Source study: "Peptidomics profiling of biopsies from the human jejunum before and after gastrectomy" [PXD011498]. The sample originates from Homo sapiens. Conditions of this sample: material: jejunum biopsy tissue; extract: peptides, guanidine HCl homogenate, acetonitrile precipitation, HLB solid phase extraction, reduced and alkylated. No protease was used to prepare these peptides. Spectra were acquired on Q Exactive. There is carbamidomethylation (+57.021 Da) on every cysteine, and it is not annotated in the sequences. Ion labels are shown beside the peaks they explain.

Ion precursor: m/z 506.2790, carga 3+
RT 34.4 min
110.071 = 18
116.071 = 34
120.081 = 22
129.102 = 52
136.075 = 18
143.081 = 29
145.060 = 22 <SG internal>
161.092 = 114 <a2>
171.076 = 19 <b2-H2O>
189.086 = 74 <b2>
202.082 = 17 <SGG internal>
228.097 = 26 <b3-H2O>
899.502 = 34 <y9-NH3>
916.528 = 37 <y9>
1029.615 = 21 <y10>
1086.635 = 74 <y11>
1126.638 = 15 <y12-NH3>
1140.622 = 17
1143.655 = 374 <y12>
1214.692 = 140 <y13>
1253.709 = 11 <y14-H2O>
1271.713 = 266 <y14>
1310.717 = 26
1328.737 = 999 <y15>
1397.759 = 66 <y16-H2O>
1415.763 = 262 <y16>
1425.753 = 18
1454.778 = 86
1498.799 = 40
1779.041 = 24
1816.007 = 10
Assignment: TSGGAGGLGSLRASRLG
How sure: 0.99
Also possible: none in contention
Monoisotopic mass: 1515.8118 Da; Mass error: +2.3 ppm; Share of listed intensity explained: 87%; Bonds covered: 8 of 16; Taxon: Homo sapiens; Neutral mass: 1515.815 Da; Order not shown by the fragments: G9-G17